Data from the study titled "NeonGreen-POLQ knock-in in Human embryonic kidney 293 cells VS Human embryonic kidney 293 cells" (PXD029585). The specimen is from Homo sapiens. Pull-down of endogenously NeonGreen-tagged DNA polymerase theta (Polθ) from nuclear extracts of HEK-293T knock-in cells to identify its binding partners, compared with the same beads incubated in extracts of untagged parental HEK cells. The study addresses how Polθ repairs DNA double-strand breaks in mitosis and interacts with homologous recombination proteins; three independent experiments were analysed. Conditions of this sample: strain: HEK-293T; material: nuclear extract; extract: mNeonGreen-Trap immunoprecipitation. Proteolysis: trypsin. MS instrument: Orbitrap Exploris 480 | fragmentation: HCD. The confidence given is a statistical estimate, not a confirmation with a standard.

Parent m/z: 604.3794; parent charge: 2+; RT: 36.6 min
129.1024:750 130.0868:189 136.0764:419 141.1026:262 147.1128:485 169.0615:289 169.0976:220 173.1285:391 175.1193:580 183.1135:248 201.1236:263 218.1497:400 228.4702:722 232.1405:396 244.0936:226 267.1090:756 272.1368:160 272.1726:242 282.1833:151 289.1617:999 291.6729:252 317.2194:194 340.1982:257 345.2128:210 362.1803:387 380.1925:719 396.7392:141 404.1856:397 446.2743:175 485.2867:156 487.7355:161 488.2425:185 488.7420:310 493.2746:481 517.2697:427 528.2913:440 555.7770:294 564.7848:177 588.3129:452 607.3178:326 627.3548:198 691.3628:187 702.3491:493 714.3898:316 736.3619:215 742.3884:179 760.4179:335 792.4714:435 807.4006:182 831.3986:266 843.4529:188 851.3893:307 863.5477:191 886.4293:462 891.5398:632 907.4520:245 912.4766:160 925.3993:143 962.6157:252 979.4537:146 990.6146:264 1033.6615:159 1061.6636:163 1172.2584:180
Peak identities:
  129.1024 y1-H2O+
  891.5398 b8+
  147.1128 y1+
  792.4714 b7+
  218.1497 y2+
  990.6146 b9+
  201.1236 y2-NH3+
  340.1982 b6++
  962.6157 a9+
  291.6729 b5++
  317.2194 y3+
  863.5477 a8+
  130.0868 y1-NH3+
  446.2743 b8++
  1061.6636 b10+
  485.2867 b4+
  396.7392 b7++
Ranked matches:
#1 RLSQPPLVVAK	0.99
Modified residues: none
Calculated mass: 1206.7448 Da
Mass error: -0.5 ppm
Bonds covered: 7 of 10
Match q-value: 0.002
Apparently also in the isolation window: HEIINEDQENAIDNR/3 at m/z 603.95, with y1+ 175.1193, b2+ 267.1090, y2+ 289.1617, b3+ 380.1925, b4+ 493.2746, y4+ 517.2697, y5+ 588.3129, b5+ 607.3178, y6+ 702.3491, b6+ 736.3619, y7+ 831.3986, b7+ 851.3893, b8+ 979.4537